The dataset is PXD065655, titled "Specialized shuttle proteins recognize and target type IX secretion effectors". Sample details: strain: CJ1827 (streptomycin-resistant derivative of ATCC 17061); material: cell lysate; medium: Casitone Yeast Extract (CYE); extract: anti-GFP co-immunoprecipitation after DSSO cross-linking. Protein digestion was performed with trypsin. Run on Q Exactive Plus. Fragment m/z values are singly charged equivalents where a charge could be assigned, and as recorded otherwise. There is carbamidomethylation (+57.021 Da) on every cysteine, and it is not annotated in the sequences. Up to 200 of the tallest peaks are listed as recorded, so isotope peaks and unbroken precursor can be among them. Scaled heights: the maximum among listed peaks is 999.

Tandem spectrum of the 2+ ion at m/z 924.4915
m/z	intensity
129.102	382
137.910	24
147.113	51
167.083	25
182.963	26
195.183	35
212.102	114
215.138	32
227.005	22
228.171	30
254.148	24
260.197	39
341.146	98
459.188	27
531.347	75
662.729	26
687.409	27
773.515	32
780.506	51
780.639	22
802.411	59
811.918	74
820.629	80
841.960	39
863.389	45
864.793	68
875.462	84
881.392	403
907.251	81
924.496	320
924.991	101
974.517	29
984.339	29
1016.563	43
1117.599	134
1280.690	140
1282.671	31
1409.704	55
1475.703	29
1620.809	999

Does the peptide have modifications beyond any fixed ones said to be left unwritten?
No, nothing to report.

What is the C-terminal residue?
Lysine, i.e. K.

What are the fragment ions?
y1-H2O+ = 129.102; y1+ = 147.113; int(PN) = 212.102; b2+ = 228.171; y2+ = 260.197; int(PNE) = 341.146; y5+ = 531.347; p++ = 924.496; p++ isotope = 924.991; y9+ = 1016.563; y10+ = 1117.599; y11+ = 1280.690; y12+ = 1409.704; b13+ = 1475.703; y14+ = 1620.809

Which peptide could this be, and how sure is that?
VKPNEYTDEQLSALIK (near certain, 99%)

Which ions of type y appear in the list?
y1, y2, y5, y9, y10, y11, y12 and y14.

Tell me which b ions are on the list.
b2 and b13.